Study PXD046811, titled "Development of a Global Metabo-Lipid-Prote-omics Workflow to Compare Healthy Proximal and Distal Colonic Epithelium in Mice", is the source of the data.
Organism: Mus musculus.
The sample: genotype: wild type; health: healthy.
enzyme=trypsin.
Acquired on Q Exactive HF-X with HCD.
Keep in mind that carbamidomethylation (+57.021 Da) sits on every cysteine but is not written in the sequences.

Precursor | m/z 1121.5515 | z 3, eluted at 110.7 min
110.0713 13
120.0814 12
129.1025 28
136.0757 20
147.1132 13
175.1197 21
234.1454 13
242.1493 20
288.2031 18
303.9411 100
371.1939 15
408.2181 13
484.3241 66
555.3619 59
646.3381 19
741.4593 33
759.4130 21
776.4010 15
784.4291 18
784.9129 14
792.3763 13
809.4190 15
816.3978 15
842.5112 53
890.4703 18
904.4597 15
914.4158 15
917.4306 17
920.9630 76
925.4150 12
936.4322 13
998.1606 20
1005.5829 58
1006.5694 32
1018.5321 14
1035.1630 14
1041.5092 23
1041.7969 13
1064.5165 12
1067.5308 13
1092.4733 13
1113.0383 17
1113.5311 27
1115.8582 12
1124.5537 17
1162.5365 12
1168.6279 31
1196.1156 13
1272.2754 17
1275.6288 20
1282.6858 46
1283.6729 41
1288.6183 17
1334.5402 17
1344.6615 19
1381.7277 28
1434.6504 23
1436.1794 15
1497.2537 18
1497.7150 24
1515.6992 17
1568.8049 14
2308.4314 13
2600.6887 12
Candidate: GKNQAFIEMNTEEAANTMVNYYTSVAPVLR at M+1
Confidence: 0.90
PTMs: none
Elemental formula: C146H229N39O48S2
Intensity explained: 35%
Measured neutral mass: 3361.633 Da (M+1 peak)
Residues whose order the peaks leave open: G1-F6, E8-T11, E12-T17, S24-V25, P27-V28
What each peak is: y4 at 484.3241; y5 at 555.3619; y9 at 1005.5829; y8 at 842.5112; y11 at 1282.6858; y7 at 741.4593; y10 at 1168.6279; y12 at 1381.7277; y1 at 175.1197; b7 at 759.4130; immonium Y at 136.0757; b6 at 646.3381; y2 at 288.2031; b17++ at 925.4150; immonium F at 120.0814; y19++ at 1064.5165